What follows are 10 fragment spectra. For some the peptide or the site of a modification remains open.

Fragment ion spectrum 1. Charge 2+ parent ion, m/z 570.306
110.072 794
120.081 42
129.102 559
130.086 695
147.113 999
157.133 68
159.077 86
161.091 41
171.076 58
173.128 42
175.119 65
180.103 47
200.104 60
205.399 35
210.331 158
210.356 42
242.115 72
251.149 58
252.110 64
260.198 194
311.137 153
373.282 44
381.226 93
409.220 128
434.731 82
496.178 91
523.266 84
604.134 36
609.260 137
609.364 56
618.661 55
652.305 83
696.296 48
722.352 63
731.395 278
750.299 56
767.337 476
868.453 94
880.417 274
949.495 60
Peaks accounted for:
H immonium 110.072
y1-H2O 129.102
y1-NH3 130.086
y1 147.113
b2 159.077
internal LH 251.149
internal HN 252.110
y2 260.198
y3 373.282
a4 381.226
b4 409.220
y7^2 434.731
internal HNED 496.178
b5 523.266
b6 652.305
y6 731.395
b7-NH3 750.299
b7 767.337
y7 868.453
b8 880.417
Leading candidate: ASLHNEDLIK
Posterior probability: 0.99
Modifications: none
Residues whose order the peaks leave open: A1-S2

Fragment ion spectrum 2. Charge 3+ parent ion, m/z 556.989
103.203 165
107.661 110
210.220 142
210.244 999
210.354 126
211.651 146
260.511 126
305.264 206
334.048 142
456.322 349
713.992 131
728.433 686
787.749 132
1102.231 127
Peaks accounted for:
y4 456.322
y7 728.433
Leading candidate: VANSITELIGNTPIVK
Posterior probability: 0.60
Competing matches: anything else [0.40]

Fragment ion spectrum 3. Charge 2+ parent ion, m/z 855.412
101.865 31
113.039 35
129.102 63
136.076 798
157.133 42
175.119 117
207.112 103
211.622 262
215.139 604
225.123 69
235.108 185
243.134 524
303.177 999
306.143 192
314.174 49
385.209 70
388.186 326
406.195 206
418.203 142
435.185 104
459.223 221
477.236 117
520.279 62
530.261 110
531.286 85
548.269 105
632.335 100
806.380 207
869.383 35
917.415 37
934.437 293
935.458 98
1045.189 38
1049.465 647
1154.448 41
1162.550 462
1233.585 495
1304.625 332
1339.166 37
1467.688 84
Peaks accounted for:
Y immonium 136.076
y1 175.119
internal YA-CO 207.112
a2 215.139
b2-H2O 225.123
internal YA 235.108
b2 243.134
y2 303.177
internal YAA 306.143
b3-H2O 388.186
b3 406.195
y3 418.203
b4-H2O 459.223
b4 477.236
b5-H2O 530.261
y4 531.286
b5 548.269
y5 632.335
y6 806.380
y7-NH3 917.415
y7 934.437
y8 1049.465
y9 1162.550
y10 1233.585
y11 1304.625
y12 1467.688
Leading candidate: EIYAALDQC[+71.0371]TIDQR
Posterior probability: 0.90

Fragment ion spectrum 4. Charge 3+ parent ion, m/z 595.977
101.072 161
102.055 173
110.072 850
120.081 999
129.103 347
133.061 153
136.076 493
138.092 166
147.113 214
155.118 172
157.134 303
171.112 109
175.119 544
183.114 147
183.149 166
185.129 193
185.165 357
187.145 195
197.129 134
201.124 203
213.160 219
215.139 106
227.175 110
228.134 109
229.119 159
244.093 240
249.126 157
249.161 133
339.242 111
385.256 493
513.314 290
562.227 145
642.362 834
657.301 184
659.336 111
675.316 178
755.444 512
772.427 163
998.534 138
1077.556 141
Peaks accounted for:
a1 101.072
E immonium 102.055
y1 175.119
y3 385.256
y4 513.314
b5 562.227
y5 642.362
b6-H2O 657.301
b6 675.316
y6 755.444
y8 998.534
Leading candidate: QSC[+71.0371]TALIDQLEQPIR
Posterior probability: 0.90

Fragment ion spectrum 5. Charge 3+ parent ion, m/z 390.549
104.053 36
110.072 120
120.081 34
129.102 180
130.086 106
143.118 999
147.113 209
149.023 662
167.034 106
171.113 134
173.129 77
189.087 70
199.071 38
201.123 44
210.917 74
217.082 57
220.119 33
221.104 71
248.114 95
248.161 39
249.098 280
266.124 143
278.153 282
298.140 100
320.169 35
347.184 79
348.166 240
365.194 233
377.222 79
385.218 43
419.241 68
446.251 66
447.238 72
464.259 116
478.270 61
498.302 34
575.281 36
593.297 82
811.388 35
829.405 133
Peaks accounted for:
M immonium 104.053
H immonium 110.072
y1-H2O 129.102
y1-NH3 130.086
y1 147.113
internal TV-CO 173.129
internal DT-CO 189.087
internal DT-H2O 199.071
internal TV 201.123
internal DT 217.082
b2-H2O 248.114
b2-NH3 249.098
b2 266.124
y2 278.153
b3-H2O 347.184
b3-NH3 348.166
b3 365.194
y3 377.222
b4-H2O 446.251
b4-NH3 447.238
b4 464.259
y4 478.270
y5-H2O 575.281
y5 593.297
Leading candidate: QHVVLDTVMK
Posterior probability: 0.99
Modifications: none
Residues whose order the peaks leave open: Q1-H2

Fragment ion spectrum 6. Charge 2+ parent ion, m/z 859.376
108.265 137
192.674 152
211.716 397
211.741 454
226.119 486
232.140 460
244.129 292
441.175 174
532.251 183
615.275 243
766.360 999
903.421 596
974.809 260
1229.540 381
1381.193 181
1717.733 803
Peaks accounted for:
b3-H2O 226.119
y2 232.140
b3 244.129
internal NPND 441.175
y6 532.251
y12^2 615.275
y8 766.360
y9 903.421
y12 1229.540
Leading candidate: GSVMNPNDHPHGGGEGR
Posterior probability: 0.90
Modifications: none
Residues whose order the peaks leave open: G1-V3, M4-N5, P6-D8, P10-H11, G12-E15, G16-R17

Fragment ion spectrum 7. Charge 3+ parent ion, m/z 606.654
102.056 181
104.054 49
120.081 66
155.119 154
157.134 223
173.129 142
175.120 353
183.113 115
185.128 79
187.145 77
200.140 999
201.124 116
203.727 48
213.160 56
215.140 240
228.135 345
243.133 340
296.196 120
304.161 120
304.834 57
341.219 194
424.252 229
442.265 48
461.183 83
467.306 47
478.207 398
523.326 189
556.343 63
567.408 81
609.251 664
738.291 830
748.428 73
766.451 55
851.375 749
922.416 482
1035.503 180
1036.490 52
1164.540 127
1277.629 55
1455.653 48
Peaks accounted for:
E immonium 102.056
M immonium 104.054
internal LA-CO 157.134
internal TV-CO 173.129
y1 175.120
internal TV-H2O 183.113
internal LA 185.128
internal LT-CO 187.145
a2 200.140
internal TV 201.124
internal VL 213.160
internal LT 215.140
b2 228.135
internal LE 243.133
y2 304.161
b3 341.219
b4-H2O 424.252
b4 442.265
y3-NH3 461.183
y3 478.207
b5-H2O 523.326
y4 609.251
y5 738.291
y6 851.375
y7 922.416
y8 1035.503
y9 1164.540
y10 1277.629
Leading candidate: NLLTVLELALEMC[+71.0371]ER
Posterior probability: 0.90

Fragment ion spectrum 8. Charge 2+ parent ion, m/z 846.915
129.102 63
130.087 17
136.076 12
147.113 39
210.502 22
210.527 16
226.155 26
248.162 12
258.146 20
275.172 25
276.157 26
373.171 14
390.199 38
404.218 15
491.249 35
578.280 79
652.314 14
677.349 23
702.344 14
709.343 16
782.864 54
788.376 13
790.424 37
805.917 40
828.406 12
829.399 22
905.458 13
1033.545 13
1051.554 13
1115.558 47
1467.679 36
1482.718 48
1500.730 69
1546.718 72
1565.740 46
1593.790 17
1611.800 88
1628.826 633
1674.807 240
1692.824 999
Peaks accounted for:
y1-H2O 129.102
y1-NH3 130.087
y1 147.113
b2 226.155
y2-H2O 258.146
y2 276.157
y3-NH3 373.171
y3 390.199
y4 491.249
y5 578.280
b12^2 652.314
y6 677.349
b13^2 709.343
y14^2 782.864
b7 788.376
y7 790.424
y8 905.458
b10-CH4SO 1051.554
b10 1115.558
y13 1467.679
b14-CH4SO 1482.718
y14-CH4SO 1500.730
b14 1546.718
parent 1692.824
Leading candidate: KPGM[+15.9949]SRDDLVSTNEK
Posterior probability: 0.99
Modifications: oxidation on M4
Residues whose order the peaks leave open: G3-D7

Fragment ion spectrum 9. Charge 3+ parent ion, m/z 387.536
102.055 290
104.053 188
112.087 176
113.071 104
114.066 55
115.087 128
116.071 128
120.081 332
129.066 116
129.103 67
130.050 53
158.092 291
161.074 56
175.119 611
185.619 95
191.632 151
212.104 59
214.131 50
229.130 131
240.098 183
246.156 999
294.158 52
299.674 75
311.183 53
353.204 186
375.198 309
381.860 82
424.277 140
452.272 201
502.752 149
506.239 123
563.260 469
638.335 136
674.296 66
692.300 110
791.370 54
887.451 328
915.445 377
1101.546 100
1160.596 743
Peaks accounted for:
E immonium 102.055
M immonium 104.053
R-NH3 immonium 112.087
y1-NH3 158.092
y1 175.119
b3^2 185.619
b2 214.131
y2-NH3 229.130
y2 246.156
b5^2 299.674
b3-NH3 353.204
y3 375.198
parent-NH3^3 381.860
b4-NH3 452.272
y9^2 502.752
y4 506.239
y5 563.260
b6-NH3 638.335
y6-H2O 674.296
y6 692.300
y7 791.370
a8 887.451
b8 915.445
parent 1160.596
Leading candidate: RGRVEGMEAR
Posterior probability: 0.99
Modifications: none
Residues whose order the peaks leave open: none

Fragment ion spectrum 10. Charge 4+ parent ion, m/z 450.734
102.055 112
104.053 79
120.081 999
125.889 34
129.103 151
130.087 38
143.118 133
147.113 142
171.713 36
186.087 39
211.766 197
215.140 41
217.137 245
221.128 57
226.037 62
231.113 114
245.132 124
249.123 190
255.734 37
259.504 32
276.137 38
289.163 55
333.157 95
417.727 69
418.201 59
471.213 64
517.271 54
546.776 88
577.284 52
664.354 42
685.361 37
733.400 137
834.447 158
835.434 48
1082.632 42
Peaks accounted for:
E immonium 102.055
M immonium 104.053
F immonium 120.081
y1-H2O 129.103
y1-NH3 130.087
y1 147.113
internal QG 186.087
a2 217.137
internal FT-CO 221.128
internal FT-H2O 231.113
b2 245.132
internal FT 249.123
internal FQG 333.157
y7^2 417.727
y9-H2O^2 546.776
b5 577.284
y6 733.400
y7 834.447
Leading candidate: MIFQGIEFTGERPFK
Posterior probability: 0.90
Modifications: none
Residues whose order the peaks leave open: M1-I2, F3-G5, I6-F8, G10-F14

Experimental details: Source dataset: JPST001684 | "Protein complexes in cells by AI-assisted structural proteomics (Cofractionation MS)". Sample: Bacillus subtilis subsp. subtilis str. 168. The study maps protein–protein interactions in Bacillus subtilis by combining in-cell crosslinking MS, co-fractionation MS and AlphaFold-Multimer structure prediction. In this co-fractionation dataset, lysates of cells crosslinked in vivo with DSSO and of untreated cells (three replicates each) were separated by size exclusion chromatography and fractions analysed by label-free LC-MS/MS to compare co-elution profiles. The proteins were cleaved with trypsin. What were the spectra measured on? Q Exactive.